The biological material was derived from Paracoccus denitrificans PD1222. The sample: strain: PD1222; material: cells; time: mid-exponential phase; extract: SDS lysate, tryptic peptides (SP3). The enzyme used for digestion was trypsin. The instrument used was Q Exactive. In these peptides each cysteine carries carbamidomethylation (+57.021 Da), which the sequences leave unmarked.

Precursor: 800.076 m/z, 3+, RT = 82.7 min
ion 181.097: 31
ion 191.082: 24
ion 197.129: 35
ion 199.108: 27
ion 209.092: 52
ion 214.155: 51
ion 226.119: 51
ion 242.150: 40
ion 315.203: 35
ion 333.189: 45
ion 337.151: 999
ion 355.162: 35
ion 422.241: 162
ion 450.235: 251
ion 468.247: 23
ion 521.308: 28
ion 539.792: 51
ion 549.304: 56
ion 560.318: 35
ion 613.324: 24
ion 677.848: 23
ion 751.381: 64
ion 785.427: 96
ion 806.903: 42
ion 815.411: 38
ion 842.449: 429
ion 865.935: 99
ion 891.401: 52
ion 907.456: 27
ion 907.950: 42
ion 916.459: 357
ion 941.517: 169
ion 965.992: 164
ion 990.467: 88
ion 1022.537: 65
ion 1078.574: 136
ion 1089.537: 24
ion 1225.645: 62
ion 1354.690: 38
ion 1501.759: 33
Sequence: EPQLVTTQFEFHVGPQGAVGTR
Confidence: very strong
Competing matches: none found
PTMs: none; Calculated monoisotopic mass: 2397.2077 Da; Share of listed intensity explained: 88%; Bonds covered: 14 of 21; Species: Paracoccus denitrificans; Precursor neutral mass: 2397.206 Da; Order not fixed by the main ion series: E1-Q3, P15-Q16, G17-V19, G20-R22
Assignments:
a2: 199.108
b2-H2O: 209.092
QL-CO internal: 214.155
PQ internal: 226.119
QL internal: 242.150
y3: 333.189
b3-H2O: 337.151
b3: 355.162
b4-H2O: 450.235
b4: 468.247
y11(2+): 539.792
b5-H2O: 549.304
y6: 560.318
y12(2+): 613.324
y13(2+): 677.848
y14(2+): 751.381
y8: 785.427
y15-NH3(2+): 806.903
y15(2+): 815.411
y9: 842.449
y16(2+): 865.935
y17-H2O(2+): 907.456
y17-NH3(2+): 907.950
y17(2+): 916.459
y10: 941.517
y18(2+): 965.992
y19(2+): 1022.537
y11: 1078.574
y12: 1225.645
y13: 1354.690
y14: 1501.759